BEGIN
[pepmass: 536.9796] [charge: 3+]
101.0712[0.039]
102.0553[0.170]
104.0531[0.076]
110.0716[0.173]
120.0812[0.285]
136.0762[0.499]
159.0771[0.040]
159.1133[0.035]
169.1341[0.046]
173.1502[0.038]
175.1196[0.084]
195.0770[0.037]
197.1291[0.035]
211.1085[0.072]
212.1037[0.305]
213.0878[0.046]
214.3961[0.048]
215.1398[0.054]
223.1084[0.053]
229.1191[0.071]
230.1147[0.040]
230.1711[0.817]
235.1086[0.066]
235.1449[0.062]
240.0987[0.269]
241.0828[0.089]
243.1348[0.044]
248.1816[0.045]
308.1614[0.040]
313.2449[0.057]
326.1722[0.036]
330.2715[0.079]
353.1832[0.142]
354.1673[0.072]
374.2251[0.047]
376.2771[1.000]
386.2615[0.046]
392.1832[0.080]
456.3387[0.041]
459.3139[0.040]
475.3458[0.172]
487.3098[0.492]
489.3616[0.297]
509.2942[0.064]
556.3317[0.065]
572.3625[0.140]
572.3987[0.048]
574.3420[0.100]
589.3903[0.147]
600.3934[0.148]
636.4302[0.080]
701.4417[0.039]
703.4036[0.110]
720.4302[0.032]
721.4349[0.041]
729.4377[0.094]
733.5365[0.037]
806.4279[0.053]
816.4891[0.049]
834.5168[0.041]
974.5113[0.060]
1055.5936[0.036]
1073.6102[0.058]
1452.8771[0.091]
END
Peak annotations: y1 +K[TMT6plex] (376.2771); y2 +I (489.3616); y3 +F (636.4302); b2 +K[TMT6plex]E (487.3098); b3 +L (600.3934); b4 +E (729.4377); a1 (330.2715); a2 (459.3139); a3 (572.3987); a4 (701.4417); E immonium (102.0553); F immonium (120.0812); cleaved tag (230.1711)
Candidate peptides: {"K[TMT6plex]ELEEDFIK[TMT6plex]": "90%"}
Formula: C68[13C]8H123N13[15N]2O22 | Theoretical neutral mass: 1607.9176 Da | Source protein: Coactosin-like protein (COTL1, Q14019) | Species: Homo sapiens | Observed mass: 1607.917 Da

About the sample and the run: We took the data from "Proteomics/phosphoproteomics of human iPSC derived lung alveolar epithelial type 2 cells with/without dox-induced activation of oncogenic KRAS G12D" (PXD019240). The sample was sourced from Homo sapiens. Conditions of this sample: strain: iPSC line with NKX2-1 GFP and SFTPC tdTomato reporters; material: iPSC-derived alveolar epithelial type 2 cells; genotype: doxycycline-inducible KRAS G12D in AAVS1; extract: whole proteome; tmt mix: doxycycline vs vehicle. Protease used: trypsin. MS/MS acquired on Q Exactive HF-X. Multiply charged fragments may be listed at their singly charged m/z, since the data were charge-deconvoluted.